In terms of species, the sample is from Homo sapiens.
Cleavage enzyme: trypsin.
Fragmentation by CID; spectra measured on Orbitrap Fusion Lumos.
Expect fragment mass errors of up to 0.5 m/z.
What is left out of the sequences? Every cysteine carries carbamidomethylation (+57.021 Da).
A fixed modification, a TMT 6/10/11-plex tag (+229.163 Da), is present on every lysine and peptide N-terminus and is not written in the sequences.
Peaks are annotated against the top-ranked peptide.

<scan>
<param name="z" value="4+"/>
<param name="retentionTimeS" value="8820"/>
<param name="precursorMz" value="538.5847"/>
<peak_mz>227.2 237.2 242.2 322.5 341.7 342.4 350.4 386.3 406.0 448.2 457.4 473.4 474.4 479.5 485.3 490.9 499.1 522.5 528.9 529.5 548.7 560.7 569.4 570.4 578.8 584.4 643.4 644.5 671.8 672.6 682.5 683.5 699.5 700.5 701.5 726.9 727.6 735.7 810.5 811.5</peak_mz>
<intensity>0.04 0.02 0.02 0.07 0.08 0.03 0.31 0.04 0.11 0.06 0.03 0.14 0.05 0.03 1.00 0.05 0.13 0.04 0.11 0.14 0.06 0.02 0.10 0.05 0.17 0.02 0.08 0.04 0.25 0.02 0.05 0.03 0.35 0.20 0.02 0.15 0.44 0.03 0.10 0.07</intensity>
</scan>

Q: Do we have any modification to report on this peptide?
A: Modifications to report: none.

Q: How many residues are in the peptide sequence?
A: Residues: 12.

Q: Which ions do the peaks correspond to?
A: 473.4 is y2 | 699.5 is y4 | 350.4 is y4 2+ | 528.9 is y5 2+ | 578.8 is y6 2+ | 671.8 is y7 2+ | 735.7 is y8 2+ | 569.4 is b3 | 810.5 is b5 | 406.0 is b5 2+ | 499.1 is b6 2+ | 474.4 is y2 M+1 | 570.4 is b3 M+1 | 700.5 is y4 M+1 | 811.5 is b5 M+1

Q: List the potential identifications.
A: PIEIQWVKPEPK [very strong, 99%]

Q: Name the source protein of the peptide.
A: Ribosome biogenesis protein BRX1 homolog (BRIX1, Q8TDN6), residues 315 to 326.

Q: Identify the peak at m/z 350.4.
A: For m/z 350.4, the assignment is y4 2+: the last 4 residues (PEPK), charge 2+.

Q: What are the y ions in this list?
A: y2, y4, y5, y6, y7 and y8.